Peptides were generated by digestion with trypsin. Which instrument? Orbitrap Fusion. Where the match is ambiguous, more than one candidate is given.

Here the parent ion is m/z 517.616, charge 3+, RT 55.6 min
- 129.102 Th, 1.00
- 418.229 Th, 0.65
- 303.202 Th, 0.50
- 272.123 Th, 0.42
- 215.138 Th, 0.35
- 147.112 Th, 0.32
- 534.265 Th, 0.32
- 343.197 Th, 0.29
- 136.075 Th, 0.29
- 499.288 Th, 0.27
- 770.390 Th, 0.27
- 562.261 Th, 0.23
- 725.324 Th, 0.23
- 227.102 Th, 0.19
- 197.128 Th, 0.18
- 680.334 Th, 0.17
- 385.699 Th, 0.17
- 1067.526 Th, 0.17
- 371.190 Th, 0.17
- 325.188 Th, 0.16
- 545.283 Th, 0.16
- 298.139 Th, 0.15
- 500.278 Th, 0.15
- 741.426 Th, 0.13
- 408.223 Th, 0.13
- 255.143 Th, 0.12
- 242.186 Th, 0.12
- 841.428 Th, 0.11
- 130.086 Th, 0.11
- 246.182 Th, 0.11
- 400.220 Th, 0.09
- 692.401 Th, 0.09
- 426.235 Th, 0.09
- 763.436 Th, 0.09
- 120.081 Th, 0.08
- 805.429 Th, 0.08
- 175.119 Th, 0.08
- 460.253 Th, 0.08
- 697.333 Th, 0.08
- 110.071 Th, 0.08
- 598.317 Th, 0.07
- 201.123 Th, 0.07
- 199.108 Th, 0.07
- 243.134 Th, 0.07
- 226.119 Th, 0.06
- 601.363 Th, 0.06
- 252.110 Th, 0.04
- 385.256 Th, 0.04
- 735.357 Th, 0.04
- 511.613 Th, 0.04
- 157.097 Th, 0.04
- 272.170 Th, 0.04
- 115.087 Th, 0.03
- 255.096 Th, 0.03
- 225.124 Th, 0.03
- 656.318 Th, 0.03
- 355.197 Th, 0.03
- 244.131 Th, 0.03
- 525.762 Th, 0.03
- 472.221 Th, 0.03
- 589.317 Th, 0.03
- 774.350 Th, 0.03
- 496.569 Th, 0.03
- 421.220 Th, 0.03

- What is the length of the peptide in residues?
  Its length is 13 residues.

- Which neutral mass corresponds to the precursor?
  1549.826 Da, which is the difference m/z − 1.00728 multiplied by 3.

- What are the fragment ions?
  129.10: y1-18
215.14: a2
147.11: y1
534.27: y9^2+
770.39: y6
385.70: y6^2+
1067.53: y9
545.28: y4
298.14: int(PEA)
408.22: y3
841.43: y7
130.09: y1-17
692.40: b6-18
426.24: int(KPEA)
763.44: b7-18
120.08: immonium F
110.07: immonium H
598.32: y10^2+
243.13: b2
511.61: parent-18^3+
225.12: b2-18
656.32: y5-17
355.20: int(KPE)
421.22: y7^2+

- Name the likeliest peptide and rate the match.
  1) EIIKPEAPQHNFK (99%)

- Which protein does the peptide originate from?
  CBS domain-containing protein (CHLRE_12g528000v5, A8J5B8), residues 367 to 379 (not unique: other genes encoding it, 1).

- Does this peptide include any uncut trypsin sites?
  Zero.

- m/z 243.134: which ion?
  m/z 243.134 is due to b2, that is, the first 2 residues (EI), charge 1+.